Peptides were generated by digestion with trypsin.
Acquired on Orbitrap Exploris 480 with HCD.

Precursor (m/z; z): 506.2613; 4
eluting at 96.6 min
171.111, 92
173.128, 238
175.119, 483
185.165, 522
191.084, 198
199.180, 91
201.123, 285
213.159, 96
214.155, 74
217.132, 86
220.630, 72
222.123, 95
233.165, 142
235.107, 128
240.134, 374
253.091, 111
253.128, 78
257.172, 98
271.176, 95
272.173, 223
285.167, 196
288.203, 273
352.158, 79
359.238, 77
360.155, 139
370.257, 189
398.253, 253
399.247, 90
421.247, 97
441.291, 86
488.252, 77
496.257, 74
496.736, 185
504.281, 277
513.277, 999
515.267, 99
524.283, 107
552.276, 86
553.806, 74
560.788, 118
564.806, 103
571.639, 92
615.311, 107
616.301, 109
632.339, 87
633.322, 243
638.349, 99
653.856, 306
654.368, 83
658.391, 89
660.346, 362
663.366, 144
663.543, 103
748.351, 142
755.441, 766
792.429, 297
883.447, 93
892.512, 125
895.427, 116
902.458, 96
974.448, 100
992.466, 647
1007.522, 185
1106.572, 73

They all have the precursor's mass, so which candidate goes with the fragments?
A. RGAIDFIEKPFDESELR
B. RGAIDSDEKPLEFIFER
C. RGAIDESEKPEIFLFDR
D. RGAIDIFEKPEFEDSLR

Final answer: A, RGAIDFIEKPFDESELR. The number of matched b and y ions is 14 for A, 4 for B, 4 for C and 10 for D.

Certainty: high
Fragment assignments: {"175.12": "y1", "257.17": "a3", "271.18": "y2-NH3", "285.17": "b3", "288.20": "y2", "360.16": "internal PFD", "370.26": "a4", "398.25": "b4", "488.25": "internal KPFD", "496.26": "b5-NH3", "496.74": "y8++", "504.28": "y4", "513.28": "b5", "552.28": "y9-NH3++", "560.79": "y9++", "615.31": "y5-H2O", "616.30": "y5-NH3", "633.32": "y5", "660.35": "b6", "748.35": "y6", "895.43": "y7", "902.46": "b8", "974.45": "y8-H2O", "992.47": "y8"}
Probable second peptide in the scan: VLSIVDHPALDAIR (3+), giving b2 213.16, y3 359.24, y6 658.39, y7 755.44, y9 1007.52